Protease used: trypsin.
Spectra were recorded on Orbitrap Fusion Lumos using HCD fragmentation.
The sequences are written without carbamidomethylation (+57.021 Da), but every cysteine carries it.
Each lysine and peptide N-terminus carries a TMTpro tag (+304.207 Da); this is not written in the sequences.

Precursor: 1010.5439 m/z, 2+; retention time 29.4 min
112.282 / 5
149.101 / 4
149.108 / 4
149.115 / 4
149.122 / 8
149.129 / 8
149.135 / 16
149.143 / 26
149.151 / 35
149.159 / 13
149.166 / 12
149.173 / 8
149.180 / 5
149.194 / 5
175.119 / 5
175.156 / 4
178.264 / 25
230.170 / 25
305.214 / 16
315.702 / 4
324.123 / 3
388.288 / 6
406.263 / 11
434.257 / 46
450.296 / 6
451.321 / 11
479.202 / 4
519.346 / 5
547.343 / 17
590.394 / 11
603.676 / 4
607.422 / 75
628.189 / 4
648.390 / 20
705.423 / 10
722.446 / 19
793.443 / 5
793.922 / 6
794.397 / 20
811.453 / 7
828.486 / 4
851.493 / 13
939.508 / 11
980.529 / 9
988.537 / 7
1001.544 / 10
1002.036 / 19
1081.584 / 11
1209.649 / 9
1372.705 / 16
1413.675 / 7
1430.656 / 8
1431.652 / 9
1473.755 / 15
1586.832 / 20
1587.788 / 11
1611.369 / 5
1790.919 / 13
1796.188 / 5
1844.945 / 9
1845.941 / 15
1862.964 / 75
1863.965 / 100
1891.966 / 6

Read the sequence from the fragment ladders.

Precursor at m/z 1010.5439 and 2+, hence neutral mass 2019.073 Da.

y series, reading in from the C-terminus, initial value water plus a proton (19.018):
y1 451.321: +432.303 = K(+304.21)
y2 607.422: +156.101 = R
y3 722.446: +115.024 = D
y4 851.493: +129.047 = E
y5 980.529: +129.036 = E
y6 1081.584: +101.055 = T
y7 1209.649: +128.065 = Q
y8 1372.705: +163.056 = Y
y9 1473.755: +101.050 = T
y10 1586.832: +113.077 = L/I
The whole peptide (MH+) lies 433.25 above the last y ion, matching E with the terminal +304.21

b ladder as read from the N-terminus, with a proton (1.007) as the base:
b1 434.257: +433.250 = E with the terminal +304.21
b2 547.343: +113.086 = L/I
b3 648.390: +101.047 = T
b4 811.453: +163.063 = Y
b5 939.508: +128.055 = Q
b 1413.675: +474.167 = a gap of unknown composition
End of the b ladder to MH+ - H2O: 588.39 = possibly K(+304.21) + R (order not shown)

Sequence matched: ELTYQTEEDRK (theoretical mass 2019.077 Da). The mass differences alone cannot distinguish L from I.

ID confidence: high
Fragment ions: 451.321 y1+, 607.422 y2+, 722.446 y3+, 851.493 y4+, 980.529 y5+, 1081.584 y6+, 1209.649 y7+, 1372.705 y8+, 1473.755 y9+, 1586.832 y10+, 793.922 y10++, 434.257 b1+, 547.343 b2+, 648.390 b3+, 811.453 b4+, 939.508 b5+, 1413.675 b9+, 590.394 y2-NH3+, 705.423 y3-NH3+, 793.443 b4-H2O+, 406.263 a1+, 519.346 a2+, 1001.544 prec-H2O++, 1002.036 prec-NH3++, 305.214 tag ion